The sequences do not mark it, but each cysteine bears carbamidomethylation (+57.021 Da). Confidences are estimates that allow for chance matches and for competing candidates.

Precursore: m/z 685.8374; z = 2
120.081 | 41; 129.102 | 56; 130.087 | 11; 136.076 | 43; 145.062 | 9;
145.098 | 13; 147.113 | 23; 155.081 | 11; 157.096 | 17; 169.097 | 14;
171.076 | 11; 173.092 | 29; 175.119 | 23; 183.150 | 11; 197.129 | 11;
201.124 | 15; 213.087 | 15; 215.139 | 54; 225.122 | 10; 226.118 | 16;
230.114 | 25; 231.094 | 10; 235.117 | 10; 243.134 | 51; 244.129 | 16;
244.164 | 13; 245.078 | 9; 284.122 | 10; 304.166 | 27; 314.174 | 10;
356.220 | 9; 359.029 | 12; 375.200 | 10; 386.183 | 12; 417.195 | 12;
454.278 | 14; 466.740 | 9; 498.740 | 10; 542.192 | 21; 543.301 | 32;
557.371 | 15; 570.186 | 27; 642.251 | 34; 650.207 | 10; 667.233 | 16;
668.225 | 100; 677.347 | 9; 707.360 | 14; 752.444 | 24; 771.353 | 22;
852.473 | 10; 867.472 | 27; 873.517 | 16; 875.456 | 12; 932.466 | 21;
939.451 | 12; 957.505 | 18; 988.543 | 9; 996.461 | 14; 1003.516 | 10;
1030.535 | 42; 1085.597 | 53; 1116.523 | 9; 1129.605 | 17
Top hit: [Carbamyl]-LFAGPAPHTM[Oxidation]NR - tentative
Fragment matches:
129.102 a1
120.081 F immonium
304.166 b2
175.119 y1
771.353 y6
932.466 y9-CH4SO
157.096 b1
996.461 y9
707.360 y6-CH4SO
386.183 y6²⁺
939.451 y8
498.740 y9²⁺
375.200 b3
466.740 y9-CH4SO²⁺

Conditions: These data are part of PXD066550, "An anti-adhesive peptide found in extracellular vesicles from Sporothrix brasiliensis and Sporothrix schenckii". The sample is from Sporothrix sp. EVs lyophilized, bead-lysed in 8 M urea, reduced (DTT), alkylated (iodoacetamide), trypsin-digested, stage-tip desalted; nanoLC C18 90-min gradient on Orbitrap Exploris 480, DDA with HCD. The digest was prepared with trypsin. Acquired on Orbitrap Exploris 480 with HCD.